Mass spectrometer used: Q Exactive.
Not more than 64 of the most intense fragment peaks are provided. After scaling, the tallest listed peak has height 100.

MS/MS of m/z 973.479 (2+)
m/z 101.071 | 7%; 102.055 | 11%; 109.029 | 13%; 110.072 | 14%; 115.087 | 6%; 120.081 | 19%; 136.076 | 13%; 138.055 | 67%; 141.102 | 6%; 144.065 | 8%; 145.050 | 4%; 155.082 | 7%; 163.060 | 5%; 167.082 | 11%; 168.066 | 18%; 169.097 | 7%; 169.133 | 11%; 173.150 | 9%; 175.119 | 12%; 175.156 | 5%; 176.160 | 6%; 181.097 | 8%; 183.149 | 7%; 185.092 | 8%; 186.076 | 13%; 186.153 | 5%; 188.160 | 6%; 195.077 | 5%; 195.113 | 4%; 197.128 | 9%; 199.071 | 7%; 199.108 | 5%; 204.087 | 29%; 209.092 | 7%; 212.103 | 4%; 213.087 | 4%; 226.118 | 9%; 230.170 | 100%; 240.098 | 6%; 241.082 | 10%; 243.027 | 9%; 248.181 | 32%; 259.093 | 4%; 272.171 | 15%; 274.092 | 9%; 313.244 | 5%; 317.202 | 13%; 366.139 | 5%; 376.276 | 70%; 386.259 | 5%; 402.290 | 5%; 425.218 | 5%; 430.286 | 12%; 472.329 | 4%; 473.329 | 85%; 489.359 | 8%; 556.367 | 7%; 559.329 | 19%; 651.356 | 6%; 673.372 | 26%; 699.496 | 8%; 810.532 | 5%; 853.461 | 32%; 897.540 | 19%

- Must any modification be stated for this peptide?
  Yes. Reportable: a TMT 6/10/11-plex tag on the N-terminus, phosphorylation on T6, phosphorylation on T10 and a TMT 6/10/11-plex tag on K12.

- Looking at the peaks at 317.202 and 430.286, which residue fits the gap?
  The gap comes to 113.084. The residue that fits is leucine or isoleucine (L/I), residue mass 113.084.

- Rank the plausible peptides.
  {"[+229.1629]-SLENPT[+79.9663]PPFT[+79.9663]PK[+229.1629]": "99%"}

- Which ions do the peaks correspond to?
  102.055 -> E immonium, 120.081 -> F immonium, 230.170 -> whole tag, 317.202 -> b1, 376.276 -> y1, 402.290 -> a2, 430.286 -> b2, 473.329 -> y2, 556.367 -> y3-98, 559.329 -> b3, 673.372 -> b4, 853.461 -> b6-98, 897.540 -> y6-98

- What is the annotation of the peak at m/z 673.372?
  That peak, m/z 673.372, is b4: the first 4 residues (SLEN), charge 1+.

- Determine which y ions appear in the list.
  y1 and y2.